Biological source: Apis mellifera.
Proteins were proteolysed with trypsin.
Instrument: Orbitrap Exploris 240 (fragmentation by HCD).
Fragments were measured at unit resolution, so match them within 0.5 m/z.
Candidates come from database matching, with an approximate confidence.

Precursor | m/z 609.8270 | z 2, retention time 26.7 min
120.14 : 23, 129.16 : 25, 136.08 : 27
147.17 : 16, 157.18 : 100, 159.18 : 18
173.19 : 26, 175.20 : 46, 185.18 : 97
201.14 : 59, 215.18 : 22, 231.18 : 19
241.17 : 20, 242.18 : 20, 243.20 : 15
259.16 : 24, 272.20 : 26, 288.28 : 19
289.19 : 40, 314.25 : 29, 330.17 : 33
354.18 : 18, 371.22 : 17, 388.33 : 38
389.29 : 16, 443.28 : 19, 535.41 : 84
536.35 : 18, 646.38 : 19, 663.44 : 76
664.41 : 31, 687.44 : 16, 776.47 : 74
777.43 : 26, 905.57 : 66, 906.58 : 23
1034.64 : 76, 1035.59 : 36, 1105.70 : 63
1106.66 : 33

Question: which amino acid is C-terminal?
Arginine [R].

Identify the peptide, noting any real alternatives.
IAEELQFVNR
Confidence: confident

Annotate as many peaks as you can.
120.14 = imm. F | 157.18 = a2 | 175.20 = y1 | 185.18 = b2 | 272.20 = y2-17 | 289.19 = y2 | 314.25 = b3 | 371.22 = y3-17 | 388.33 = y3 | 443.28 = b4 | 535.41 = y4 | 536.35 = y4 13C | 646.38 = y5-17 | 663.44 = y5 | 664.41 = y5 13C | 776.47 = y6 | 777.43 = y6 13C | 905.57 = y7 | 906.58 = y7 13C | 1034.64 = y8 | 1035.59 = y8 13C | 1105.70 = y9 | 1106.66 = y9 13C

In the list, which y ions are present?
y1, y2, y3, y4, y5, y6, y7, y8 and y9.

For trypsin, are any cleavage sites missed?
No.